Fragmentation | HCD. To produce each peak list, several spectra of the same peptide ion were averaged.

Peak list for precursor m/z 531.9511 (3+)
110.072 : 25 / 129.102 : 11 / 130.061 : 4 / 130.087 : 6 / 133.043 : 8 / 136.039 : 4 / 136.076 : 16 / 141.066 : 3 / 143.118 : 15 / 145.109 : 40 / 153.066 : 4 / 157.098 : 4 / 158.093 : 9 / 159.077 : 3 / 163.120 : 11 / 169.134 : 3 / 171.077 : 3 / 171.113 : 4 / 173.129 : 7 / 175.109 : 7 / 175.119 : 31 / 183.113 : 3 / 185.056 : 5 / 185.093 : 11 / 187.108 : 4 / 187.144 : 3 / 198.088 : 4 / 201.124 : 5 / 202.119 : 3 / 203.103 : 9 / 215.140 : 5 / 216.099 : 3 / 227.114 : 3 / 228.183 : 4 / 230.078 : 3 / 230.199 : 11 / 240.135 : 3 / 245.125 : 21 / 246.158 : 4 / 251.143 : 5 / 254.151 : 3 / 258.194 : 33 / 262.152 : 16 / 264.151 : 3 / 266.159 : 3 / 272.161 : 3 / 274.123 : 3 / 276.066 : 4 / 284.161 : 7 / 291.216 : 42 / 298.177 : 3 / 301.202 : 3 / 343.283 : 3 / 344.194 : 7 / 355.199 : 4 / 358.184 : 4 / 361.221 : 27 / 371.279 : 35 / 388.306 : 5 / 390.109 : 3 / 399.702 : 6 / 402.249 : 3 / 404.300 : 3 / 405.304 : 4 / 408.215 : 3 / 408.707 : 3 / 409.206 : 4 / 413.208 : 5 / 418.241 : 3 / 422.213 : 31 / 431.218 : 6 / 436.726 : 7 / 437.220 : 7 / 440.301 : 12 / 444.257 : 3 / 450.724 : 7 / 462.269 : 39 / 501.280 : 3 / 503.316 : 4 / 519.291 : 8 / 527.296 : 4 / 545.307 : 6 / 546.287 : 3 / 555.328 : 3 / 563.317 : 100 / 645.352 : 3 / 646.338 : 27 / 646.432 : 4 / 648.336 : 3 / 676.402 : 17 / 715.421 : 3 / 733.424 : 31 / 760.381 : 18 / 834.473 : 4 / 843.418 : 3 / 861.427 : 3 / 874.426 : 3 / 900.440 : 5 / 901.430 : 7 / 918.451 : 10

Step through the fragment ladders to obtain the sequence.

Precursor (3+) at m/z 531.9511: neutral mass 1592.831 Da.

Series: y; read from: C-terminus; start: water plus a proton (19.018):
y1 175.119: +156.101 = R
y2 262.152: +87.033 = S
y3 361.221: +99.069 = V
y4 462.269: +101.048 = T
y5 563.317: +101.048 = T
y6 676.402: +113.085 = L/I
y7 733.424: +57.022 = G
y8 834.473: +101.049 = T
The whole peptide (MH+) lies 759.37 above the last y ion, matching a gap, not read here

Starting from a proton (1.007), the b series reads from the N-terminus:
b1 258.194: +257.187 = L/I with the terminal +144.10
b2 371.279: +113.085 = L/I
b(n) 646.338: +275.059 = a gap, not read here
b(n) 760.381: +114.043 = N
b(n) 861.427: +101.046 = T
b(n) 918.451: +57.024 = G

That gives (itraq4)-LL[gap 275.059]NTGLTTVSR; these steps do not settle the rest. Each L may be isoleucine.

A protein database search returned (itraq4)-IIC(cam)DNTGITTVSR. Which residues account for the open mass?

275.059 = C(cam)D (calculated 275.058)
The peptide's calculated mass is 1592.831 Da.

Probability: 0.99
Peaks accounted for:
133.043  immonium C(cam)
141.066  internal TG-H2O
143.118  internal GI-CO
145.109  whole tag
158.093  y1-NH3
159.077  internal TG
171.113  internal GI
173.129  internal TV-CO
175.109  internal TT-CO
175.119  y1
183.113  internal TV-H2O
185.093  internal TT-H2O
187.108  internal VS
187.144  internal IT-CO
198.088  internal NT-H2O
201.124  internal TV
203.103  internal TT
215.140  internal IT
216.099  internal NT
230.078  internal DN
230.199  a1
245.125  y2-NH3
254.151  internal TGI-H2O
258.194  b1
262.152  y2
272.161  internal TGI
274.123  internal IC(cam)
276.066  internal C(cam)D
343.283  a2
344.194  y3-NH3
361.221  y3
371.279  b2
390.109  internal C(cam)DN
444.257  y4-H2O
462.269  y4
503.316  a3
545.307  y5-H2O
546.287  y5-NH3
563.317  y5
646.338  b4
676.402  y6
733.424  y7
760.381  b5
834.473  y8
843.418  b6-H2O
861.427  b6
900.440  b7-H2O
901.430  b7-NH3
918.451  b7